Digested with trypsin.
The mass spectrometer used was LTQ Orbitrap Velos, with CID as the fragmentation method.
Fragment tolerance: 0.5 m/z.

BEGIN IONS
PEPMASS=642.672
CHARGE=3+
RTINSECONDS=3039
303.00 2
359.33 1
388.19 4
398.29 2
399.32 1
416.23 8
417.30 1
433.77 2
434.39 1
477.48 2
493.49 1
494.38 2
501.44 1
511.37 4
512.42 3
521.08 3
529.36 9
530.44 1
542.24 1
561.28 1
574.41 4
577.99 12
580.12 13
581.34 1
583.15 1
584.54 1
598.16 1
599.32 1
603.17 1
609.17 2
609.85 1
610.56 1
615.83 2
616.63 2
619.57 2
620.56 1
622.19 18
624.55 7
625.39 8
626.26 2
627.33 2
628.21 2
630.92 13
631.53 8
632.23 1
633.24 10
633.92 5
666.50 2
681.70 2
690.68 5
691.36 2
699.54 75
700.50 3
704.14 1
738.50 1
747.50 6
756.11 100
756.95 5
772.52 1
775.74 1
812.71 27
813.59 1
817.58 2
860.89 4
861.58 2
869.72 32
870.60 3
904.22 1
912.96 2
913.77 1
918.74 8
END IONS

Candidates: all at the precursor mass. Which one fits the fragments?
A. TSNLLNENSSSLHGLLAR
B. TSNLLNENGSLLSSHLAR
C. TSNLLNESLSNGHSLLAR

A, namely TSNLLNENSSSLHGLLAR. Matched b and y ions by option: 15 for A, 13 for B and 13 for C.

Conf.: 0.99
Annotation: b4 (416.23), b4 13C (417.30), y9(2+) (477.48), y10(2+) (521.08), y5 or b5 (529.36), y11(2+) (577.99), y16(3+) (580.12), b6-H2O (625.39), b12(2+) (630.92), y6 (666.50), y13(2+) or b13(2+) (699.54), y14(2+) (756.11), y15(2+) (812.71), y16(2+) (869.72)